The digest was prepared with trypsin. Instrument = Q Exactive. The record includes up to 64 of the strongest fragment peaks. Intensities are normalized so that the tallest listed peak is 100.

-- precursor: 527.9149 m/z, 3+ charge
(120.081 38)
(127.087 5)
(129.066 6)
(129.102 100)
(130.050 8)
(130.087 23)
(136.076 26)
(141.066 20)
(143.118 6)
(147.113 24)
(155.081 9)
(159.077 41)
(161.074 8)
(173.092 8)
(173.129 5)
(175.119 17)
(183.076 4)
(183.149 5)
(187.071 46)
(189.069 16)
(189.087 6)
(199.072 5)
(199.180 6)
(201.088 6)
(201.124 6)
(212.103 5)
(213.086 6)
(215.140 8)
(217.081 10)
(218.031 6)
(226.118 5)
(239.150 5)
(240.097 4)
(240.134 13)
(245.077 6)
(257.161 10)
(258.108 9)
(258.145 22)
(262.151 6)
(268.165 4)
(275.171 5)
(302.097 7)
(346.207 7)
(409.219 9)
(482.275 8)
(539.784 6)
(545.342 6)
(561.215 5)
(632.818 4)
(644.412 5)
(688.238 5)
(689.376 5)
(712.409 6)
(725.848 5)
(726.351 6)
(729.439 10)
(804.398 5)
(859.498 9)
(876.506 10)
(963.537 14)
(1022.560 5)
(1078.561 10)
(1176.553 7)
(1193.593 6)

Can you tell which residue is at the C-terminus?
That is lysine (K).

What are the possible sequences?
1) MGEADDSFNRLAQK (prob. 99%)

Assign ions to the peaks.
120.081 imm. F, 129.102 y(1)-H2O, 130.087 y(1)-NH3, 147.113 y(1), 161.074 a(2), 189.069 b(2), 240.097 internal GEA-H2O, 257.161 y(2)-H2O, 258.108 internal GEA, 258.145 y(2)-NH3, 275.171 y(2), 302.097 internal ADD, 346.207 y(3), 482.275 y(8)^2+, 539.784 y(9)^2+, 632.818 y(11)^2+, 712.409 y(6)-NH3, 725.848 y(13)^2+, 726.351 y(13)^2+ iso1, 729.439 y(6), 876.506 y(7), 963.537 y(8), 1078.561 y(9), 1176.553 y(10)-NH3, 1193.593 y(10)

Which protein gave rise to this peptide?
40S ribosomal protein S21 (AA0117_g7385, A0A4Q4NCR1, Alternaria alternata), residues 61 to 74 (other genes whose proteins hold it: 1).

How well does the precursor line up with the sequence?
Error -1.5 ppm vs. calculated m/z 527.9157.

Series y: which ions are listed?
y1, y2, y3, y6, y7, y8, y9, y10, y11 and y13.